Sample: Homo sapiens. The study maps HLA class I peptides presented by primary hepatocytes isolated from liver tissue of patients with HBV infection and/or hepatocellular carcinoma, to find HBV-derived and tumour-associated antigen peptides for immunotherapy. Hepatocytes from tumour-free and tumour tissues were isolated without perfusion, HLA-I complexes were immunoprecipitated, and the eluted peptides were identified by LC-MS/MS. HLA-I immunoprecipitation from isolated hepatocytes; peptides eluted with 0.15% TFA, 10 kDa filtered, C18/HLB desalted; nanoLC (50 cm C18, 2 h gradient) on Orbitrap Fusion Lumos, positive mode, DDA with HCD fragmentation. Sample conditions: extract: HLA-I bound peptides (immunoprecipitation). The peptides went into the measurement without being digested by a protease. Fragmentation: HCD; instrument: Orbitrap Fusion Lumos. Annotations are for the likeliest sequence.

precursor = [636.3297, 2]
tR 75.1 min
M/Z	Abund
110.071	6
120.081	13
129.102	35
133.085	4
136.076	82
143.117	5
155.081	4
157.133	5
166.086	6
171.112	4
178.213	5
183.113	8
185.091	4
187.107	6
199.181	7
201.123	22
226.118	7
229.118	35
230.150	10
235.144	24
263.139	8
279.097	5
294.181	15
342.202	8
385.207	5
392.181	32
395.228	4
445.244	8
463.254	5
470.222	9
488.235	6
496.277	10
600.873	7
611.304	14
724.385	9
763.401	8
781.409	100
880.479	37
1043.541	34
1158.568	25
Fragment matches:
166.086: y1
294.181: y2
395.228: y3
496.277: y4
611.304: y5
724.385: y6
781.409: y7
880.479: y8
1043.541: y9
1158.568: y10
229.118: b2
392.181: b3
763.401: y7-H2O
201.123: a2
143.117: internal-GL-CO
171.112: internal-GL
230.150: internal-TK
235.144: internal-YV-CO
263.139: internal-YV
279.097: internal-DY
385.207: internal-VGLD
120.081: imm(F)
136.076: imm(Y)
Assignment: LDYVGLDTTKF (prob. 99%)
PTMs: none | Monoisotopic mass: 1270.6445 Da | Mass error: +0.3 ppm | Backbone bonds with an ion: 10 of 10 | Protein's organism: Homo sapiens | Observed mass: 1270.645 Da